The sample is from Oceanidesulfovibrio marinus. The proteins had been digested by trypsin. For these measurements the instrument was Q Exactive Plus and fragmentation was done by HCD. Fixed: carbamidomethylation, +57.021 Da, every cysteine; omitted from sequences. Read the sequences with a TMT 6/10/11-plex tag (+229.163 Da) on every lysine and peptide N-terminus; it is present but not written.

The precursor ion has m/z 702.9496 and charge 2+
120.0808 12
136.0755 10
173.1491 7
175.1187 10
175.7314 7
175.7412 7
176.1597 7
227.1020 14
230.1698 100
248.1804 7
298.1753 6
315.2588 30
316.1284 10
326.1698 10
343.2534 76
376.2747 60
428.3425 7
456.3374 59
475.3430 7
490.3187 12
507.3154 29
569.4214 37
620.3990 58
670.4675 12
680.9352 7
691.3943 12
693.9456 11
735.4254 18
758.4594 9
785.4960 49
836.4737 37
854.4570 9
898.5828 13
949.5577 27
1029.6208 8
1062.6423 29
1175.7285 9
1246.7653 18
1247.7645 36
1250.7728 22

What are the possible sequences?
LLLTDIMK
Conf.: confident, 99%

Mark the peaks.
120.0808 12 unassigned
136.0755 10 unassigned
173.1491 7 unassigned
175.1187 10 unassigned
175.7314 7 unassigned
175.7412 7 unassigned
176.1597 7 unassigned
227.1020 14 unassigned
230.1698 100 cleaved tag
248.1804 7 unassigned
298.1753 6 unassigned
315.2588 30 a1
316.1284 10 unassigned
326.1698 10 unassigned
343.2534 76 b1
376.2747 60 y1
428.3425 7 a2
456.3374 59 b2
475.3430 7 unassigned
490.3187 12 unassigned
507.3154 29 y2
569.4214 37 b3
620.3990 58 y3
670.4675 12 b4
680.9352 7 unassigned
691.3943 12 unassigned
693.9456 11 prec-H2O++
735.4254 18 y4
758.4594 9 unassigned
785.4960 49 b5
836.4737 37 y5
854.4570 9 unassigned
898.5828 13 b6
949.5577 27 y6
1029.6208 8 b7
1062.6423 29 y7
1175.7285 9 unassigned
1246.7653 18 unassigned
1247.7645 36 unassigned
1250.7728 22 unassigned

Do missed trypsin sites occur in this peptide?
Missed sites: 0.